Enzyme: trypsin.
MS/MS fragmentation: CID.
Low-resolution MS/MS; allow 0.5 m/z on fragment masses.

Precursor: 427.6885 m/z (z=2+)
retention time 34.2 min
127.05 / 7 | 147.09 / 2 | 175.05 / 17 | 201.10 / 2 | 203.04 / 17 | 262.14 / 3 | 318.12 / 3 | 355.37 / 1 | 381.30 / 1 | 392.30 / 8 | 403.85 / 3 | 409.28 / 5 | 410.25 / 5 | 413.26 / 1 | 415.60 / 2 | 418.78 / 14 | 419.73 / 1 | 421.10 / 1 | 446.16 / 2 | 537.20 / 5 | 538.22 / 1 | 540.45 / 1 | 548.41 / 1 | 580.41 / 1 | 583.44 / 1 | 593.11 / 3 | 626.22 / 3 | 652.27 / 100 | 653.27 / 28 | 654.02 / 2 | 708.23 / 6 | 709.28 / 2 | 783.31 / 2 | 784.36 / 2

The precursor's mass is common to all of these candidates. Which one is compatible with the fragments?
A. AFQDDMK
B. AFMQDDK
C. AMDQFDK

C
In terms of matched b and y ions, the counts are 4 for A, 6 for B and 12 for C.

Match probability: 99%
Fragment assignments:
* 147.09 = y1
* 175.05 = a2
* 203.04 = b2
* 262.14 = y2
* 318.12 = b3
* 409.28 = y3
* 418.78 = p-H2O²⁺
* 446.16 = b4
* 537.20 = y4
* 538.22 = y4 iso1
* 593.11 = b5
* 652.27 = y5
* 653.27 = y5 iso1
* 708.23 = b6
* 709.28 = b6 iso1
* 783.31 = y6